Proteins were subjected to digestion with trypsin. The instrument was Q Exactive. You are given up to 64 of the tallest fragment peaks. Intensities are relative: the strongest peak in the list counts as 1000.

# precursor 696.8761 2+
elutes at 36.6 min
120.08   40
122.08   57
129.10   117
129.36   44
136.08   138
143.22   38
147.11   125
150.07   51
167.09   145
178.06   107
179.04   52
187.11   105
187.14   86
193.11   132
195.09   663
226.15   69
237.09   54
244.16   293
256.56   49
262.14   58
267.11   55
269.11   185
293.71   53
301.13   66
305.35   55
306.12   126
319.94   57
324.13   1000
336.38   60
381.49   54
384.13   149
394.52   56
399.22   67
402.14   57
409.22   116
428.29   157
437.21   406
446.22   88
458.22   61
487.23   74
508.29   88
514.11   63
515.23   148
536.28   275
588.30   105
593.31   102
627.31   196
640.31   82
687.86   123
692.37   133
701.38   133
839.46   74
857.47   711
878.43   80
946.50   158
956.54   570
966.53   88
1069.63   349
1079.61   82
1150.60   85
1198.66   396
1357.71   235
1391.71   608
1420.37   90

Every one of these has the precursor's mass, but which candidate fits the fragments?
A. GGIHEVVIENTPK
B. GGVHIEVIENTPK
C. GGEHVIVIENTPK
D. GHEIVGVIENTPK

It is D, GHEIVGVIENTPK. The matched b and y ions number 6 for A, 6 for B, 6 for C and 14 for D.

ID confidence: secure, 99%
Fragment ions:
- y1-H2O, 129.10
- y1, 147.11
- a2, 167.09
- b2, 195.09
- y2-H2O, 226.15
- y2, 244.16
- int(HE), 267.11
- b3-H2O, 306.12
- b3, 324.13
- int(EIVG), 399.22
- a4, 409.22
- b4, 437.21
- int(IENT), 458.22
- a5, 508.29
- b5, 536.28
- y5, 588.30
- b6, 593.31
- b7, 692.37
- y6, 701.38
- y8-H2O, 839.46
- y8, 857.47
- y9, 956.54
- y10, 1069.63
- y11, 1198.66